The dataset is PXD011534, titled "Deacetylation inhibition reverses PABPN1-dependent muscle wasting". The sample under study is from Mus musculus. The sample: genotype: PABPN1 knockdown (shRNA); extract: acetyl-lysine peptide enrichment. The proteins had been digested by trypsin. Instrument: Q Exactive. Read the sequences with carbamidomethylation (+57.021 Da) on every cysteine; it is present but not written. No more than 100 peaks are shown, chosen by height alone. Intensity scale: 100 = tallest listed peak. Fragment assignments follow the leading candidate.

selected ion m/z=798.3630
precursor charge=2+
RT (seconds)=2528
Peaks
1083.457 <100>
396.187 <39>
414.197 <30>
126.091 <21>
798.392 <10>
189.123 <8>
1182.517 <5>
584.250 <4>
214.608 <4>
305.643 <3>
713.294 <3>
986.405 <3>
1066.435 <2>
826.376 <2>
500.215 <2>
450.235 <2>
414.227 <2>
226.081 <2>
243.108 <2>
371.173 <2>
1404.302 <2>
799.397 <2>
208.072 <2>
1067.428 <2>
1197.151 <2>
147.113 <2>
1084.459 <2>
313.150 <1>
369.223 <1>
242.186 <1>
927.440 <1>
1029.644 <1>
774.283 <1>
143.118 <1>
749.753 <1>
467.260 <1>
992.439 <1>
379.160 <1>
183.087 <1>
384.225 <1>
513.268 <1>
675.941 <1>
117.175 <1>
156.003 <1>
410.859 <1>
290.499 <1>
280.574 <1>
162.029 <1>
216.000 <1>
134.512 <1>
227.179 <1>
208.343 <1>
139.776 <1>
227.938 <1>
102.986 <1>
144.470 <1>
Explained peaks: 147.113 y1, 584.250 y4, 713.294 y5, 826.376 y6, 986.405 y7, 1083.457 y8, 1182.517 y9, 414.197 b3, 513.268 b4, 1066.435 y8-NH3, 226.081 b2-H2O, 396.187 b3-H2O, 371.173 PCL internal, 384.225 NK[Acetyl]V internal, 500.215 PCLE internal, 126.091 immonium K(ac)-NH3, 143.118 immonium K(ac), 1084.459 y8 13C
Peptide call: ENK[Acetyl]VPCLECNYK (99%)
Modified residues: acetylation on K3
Chemical formula: C67H106N18O23S2
Calculated monoisotopic mass: 1594.7120 Da
Explained intensity: 76%
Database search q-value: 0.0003
Protein match: Titin (Ttn, A2ASS6)
Residues: 30679-30690
Precursor neutral mass: 1594.711 Da
Order not shown by the fragments: E1-K3, C9-Y11